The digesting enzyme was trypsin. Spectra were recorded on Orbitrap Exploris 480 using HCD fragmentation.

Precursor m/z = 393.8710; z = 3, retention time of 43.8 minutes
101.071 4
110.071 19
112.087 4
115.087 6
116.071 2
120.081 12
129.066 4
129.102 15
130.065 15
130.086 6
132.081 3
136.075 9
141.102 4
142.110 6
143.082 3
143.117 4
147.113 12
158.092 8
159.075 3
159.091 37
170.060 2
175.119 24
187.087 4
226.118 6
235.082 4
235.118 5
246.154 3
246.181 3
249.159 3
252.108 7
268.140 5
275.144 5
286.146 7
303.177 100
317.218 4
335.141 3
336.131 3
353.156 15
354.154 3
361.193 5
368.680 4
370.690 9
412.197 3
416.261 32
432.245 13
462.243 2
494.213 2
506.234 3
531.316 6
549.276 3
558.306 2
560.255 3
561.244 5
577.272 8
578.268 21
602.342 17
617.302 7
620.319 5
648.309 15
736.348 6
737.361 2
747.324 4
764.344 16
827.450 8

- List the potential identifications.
  TNHPQWIGAR - 99%

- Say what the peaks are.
  175.119 y1, 246.154 y2, 303.177 y3, 416.261 y4, 602.342 y5, 827.450 y7, 353.156 b3, 578.268 b5, 764.344 b6, 158.092 y1-NH3, 286.146 y3-NH3, 336.131 b3-NH3, 560.255 b5-H2O, 561.244 b5-NH3, 747.324 b6-NH3, 736.348 a6, 129.066 internal GA, 226.118 internal PQ, 235.118 internal HP, 252.108 internal NH, 412.197 internal PQW, 101.071 immonium Q, 110.071 immonium H, 112.087 immonium R-NH3, 159.091 immonium W

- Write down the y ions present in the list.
  y1, y2, y3, y4, y5 and y7.

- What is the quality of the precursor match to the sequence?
  That is an error of -2.8 ppm, since the calculated m/z is 393.8721.